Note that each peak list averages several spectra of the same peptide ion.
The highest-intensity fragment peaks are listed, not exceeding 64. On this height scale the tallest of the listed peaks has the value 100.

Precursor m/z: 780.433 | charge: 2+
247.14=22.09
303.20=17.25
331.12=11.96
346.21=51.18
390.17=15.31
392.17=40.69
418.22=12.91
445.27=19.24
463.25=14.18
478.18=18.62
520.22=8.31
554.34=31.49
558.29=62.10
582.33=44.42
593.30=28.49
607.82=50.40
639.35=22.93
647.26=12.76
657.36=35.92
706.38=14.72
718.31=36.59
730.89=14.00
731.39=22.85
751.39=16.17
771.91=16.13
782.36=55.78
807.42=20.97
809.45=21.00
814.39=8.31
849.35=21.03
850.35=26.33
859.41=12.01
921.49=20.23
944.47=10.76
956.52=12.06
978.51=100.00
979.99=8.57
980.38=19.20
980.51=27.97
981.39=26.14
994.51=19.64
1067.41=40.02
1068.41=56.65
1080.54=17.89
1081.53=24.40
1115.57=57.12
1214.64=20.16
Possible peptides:
- VFVVHGGLFSVDGVK: 0.99
Mods: none
Molecular formula: C74H114N18O19
Calculated monoisotopic mass: 1558.8508 Da
Matched intensity: 53%
Residues whose order the peaks leave open: G7-L8, S10-V11, G13-K15
Fragment assignments:
303.20 → y3
418.22 → y4
751.39 → y7
921.49 → y9
978.51 → y10
1115.57 → y11
558.29 → y11^2
1214.64 → y12
607.82 → y12^2
657.36 → y13^2
730.89 → y14^2
247.14 → b2
346.21 → b3
445.27 → b4
582.33 → b5
639.35 → b6
809.45 → b8
956.52 → b9
554.34 → a5
771.91 → precursor-NH3^2
731.39 → y14^2 isotope

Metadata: The origin of the sample is Zea mays. Fragmentation was carried out by CID.